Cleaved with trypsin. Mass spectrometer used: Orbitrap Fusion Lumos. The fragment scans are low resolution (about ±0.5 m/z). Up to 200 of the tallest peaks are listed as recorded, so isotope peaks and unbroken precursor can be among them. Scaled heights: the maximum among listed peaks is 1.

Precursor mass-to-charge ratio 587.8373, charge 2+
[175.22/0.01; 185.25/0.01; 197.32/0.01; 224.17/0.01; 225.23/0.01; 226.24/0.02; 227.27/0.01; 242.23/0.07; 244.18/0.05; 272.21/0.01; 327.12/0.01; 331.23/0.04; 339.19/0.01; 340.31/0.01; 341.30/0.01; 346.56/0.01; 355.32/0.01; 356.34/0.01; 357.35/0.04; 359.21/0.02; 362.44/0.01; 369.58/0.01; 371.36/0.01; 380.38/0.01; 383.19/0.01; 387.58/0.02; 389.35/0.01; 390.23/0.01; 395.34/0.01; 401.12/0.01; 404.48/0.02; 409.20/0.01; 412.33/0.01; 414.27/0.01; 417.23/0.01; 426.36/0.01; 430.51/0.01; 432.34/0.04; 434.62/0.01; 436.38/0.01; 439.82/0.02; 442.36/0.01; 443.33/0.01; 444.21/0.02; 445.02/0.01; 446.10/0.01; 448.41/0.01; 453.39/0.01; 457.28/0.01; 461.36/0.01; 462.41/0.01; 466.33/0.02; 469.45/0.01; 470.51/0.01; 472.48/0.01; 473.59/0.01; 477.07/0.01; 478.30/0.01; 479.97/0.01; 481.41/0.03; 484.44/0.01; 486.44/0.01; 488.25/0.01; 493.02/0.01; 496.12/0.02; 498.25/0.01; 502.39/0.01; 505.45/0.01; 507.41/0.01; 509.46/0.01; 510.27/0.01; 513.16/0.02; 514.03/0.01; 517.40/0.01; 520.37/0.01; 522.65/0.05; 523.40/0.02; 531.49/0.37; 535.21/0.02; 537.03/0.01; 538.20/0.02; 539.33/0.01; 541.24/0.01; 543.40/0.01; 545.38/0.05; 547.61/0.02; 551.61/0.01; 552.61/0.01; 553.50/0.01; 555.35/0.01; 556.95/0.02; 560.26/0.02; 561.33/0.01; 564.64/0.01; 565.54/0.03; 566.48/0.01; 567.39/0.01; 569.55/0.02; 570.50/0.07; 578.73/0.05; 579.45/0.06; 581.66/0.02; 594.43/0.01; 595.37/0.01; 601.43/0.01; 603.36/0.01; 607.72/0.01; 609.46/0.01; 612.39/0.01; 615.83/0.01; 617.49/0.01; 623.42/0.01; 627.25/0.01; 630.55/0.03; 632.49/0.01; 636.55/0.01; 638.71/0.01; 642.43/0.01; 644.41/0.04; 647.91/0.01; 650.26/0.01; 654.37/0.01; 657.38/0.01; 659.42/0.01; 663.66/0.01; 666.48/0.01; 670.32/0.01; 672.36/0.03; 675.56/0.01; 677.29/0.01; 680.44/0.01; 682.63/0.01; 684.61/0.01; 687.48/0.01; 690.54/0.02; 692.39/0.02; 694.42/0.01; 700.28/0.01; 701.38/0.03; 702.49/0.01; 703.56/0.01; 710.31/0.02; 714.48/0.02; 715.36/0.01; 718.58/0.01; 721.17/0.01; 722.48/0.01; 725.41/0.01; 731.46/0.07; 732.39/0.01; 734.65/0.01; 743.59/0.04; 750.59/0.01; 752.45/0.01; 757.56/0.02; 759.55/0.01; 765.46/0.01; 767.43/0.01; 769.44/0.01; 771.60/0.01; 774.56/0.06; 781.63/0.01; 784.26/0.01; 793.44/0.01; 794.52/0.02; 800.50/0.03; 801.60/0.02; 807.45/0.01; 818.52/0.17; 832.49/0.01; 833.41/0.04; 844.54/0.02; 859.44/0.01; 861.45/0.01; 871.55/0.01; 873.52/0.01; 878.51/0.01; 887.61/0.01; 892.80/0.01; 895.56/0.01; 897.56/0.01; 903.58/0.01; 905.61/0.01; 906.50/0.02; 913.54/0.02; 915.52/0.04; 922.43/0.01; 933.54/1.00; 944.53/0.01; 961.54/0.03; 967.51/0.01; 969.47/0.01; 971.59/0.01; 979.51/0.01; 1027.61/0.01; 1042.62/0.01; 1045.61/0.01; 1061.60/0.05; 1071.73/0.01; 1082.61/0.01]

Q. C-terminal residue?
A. K (lysine).

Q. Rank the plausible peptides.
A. LKDSSVITSPK
Assignment confidence: 99%

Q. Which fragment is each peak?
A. y9 = 933.54, y10^2 = 531.49, y8 = 818.52, b2 = 242.23, y7 = 731.46, y10 = 1061.60, y5 = 545.38, y2 = 244.18, b7 = 743.59, b3 = 357.35, y9-18 = 915.52, y6 = 644.41, y3 = 331.23, y4 = 432.34, y8-18 = 800.50, y8-18 isotope = 801.60, y7 isotope = 732.39

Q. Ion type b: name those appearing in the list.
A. b2, b3 and b7.

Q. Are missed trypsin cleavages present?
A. The number of missed sites is 1: after K2.

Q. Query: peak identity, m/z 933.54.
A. m/z 933.54 is due to y9, that is, the last 9 residues (DSSVITSPK), charge 1+.

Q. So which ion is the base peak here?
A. Peak m/z 933.54 -> y9: the last 9 residues (DSSVITSPK), charge 1+.